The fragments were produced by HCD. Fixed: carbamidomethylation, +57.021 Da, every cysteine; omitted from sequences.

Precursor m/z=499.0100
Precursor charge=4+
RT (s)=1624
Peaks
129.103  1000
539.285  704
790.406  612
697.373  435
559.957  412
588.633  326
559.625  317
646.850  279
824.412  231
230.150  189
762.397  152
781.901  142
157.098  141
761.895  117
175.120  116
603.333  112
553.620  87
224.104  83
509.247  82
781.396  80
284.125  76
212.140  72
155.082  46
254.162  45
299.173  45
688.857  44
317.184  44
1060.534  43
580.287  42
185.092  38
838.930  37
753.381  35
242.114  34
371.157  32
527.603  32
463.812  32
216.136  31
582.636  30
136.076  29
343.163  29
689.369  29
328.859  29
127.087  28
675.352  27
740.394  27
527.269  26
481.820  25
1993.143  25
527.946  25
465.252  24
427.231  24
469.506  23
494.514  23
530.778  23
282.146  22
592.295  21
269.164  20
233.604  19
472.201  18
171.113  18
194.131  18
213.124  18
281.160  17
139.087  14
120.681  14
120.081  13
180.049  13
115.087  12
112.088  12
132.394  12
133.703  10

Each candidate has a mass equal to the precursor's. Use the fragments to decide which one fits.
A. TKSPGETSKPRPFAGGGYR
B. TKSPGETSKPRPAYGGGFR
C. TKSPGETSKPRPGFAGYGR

The answer is A. Ion types: b and y; matched: 17 for A, 15 for B and 15 for C.

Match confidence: very likely, 90%
Fragment assignments: {"539.285": "y_10^2+", "790.406": "y_15^2+", "697.373": "y_13^2+", "559.957": "y_16^3+ 13C", "588.633": "y_17^3+", "559.625": "y_16^3+", "646.850": "y_12^2+", "824.412": "y_8", "230.150": "b_2", "762.397": "y_14^2+ 13C", "781.901": "y_15-18^2+ 13C", "157.098": "internal SP-28", "761.895": "y_14^2+", "175.120": "y_1", "603.333": "y_11^2+", "224.104": "internal SPG-18", "509.247": "y_5", "781.396": "y_15-18^2+", "284.125": "internal PGE", "212.140": "b_2-18", "155.082": "internal PG", "254.162": "internal PR", "299.173": "b_3-18", "688.857": "y_13-17^2+", "317.184": "b_3", "1060.534": "y_10-17", "580.287": "y_6", "185.092": "internal SP", "838.930": "y_16^2+", "753.381": "y_14-17^2+", "242.114": "internal SPG", "371.157": "internal SPGE", "527.603": "y_15^3+ 13C", "216.136": "internal KS", "136.076": "imm Y", "127.087": "internal PG-28", "527.269": "y_15^3+", "465.252": "y_13^3+", "494.514": "p-18^4+", "213.124": "b_2-17", "120.081": "imm F", "112.088": "imm R-17"}